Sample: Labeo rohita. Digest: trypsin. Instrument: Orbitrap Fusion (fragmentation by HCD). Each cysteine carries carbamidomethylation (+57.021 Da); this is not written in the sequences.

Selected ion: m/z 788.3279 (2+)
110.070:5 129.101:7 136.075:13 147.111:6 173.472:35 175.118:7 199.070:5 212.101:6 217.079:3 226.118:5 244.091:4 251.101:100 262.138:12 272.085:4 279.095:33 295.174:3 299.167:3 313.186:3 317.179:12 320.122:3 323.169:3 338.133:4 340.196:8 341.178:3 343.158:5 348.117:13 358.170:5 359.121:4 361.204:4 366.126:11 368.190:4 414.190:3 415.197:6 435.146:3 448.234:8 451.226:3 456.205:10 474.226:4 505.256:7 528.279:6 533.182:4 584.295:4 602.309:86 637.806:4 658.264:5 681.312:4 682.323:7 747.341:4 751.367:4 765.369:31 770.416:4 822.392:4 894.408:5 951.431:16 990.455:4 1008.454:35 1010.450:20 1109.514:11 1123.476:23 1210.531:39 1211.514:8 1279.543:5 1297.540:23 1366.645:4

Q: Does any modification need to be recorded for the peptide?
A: The answer is no.

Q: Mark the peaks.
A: 147.11 y_1 +K, 262.14 y_2 +D, 361.20 y_3 +V, 448.23 y_4 +S, 505.26 y_5 +G, 602.31 y_6 +P, 765.37 y_7 +Y, 894.41 y_8 +E, 951.43 y_9 +G, 1008.45 y_10 +G, 1123.48 y_11 +D, 1297.54 y_13 +SS, 279.10 b_2 +DY, 366.13 b_3 +S, 129.10 y_1-H2O, 584.30 y_6-H2O, 1279.54 y_13-H2O, 348.12 b_3-H2O, 435.15 b_4-H2O, 251.10 a_2, 338.13 a_3, 244.09 internal GGE, 341.18 internal PGSV, 456.21 internal PGSVD, 136.08 immonium Y

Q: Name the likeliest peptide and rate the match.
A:
  DYSSDGGEYPGSVDK (99%)

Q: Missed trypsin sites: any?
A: The peptide contains none.

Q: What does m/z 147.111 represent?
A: The peak at m/z 147.111 comes from y_1, that is, the last residue (K), charge 1+.

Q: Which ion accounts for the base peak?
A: m/z 251.101 is due to a_2, that is, the first 2 residues (DY), charge 1+, minus CO.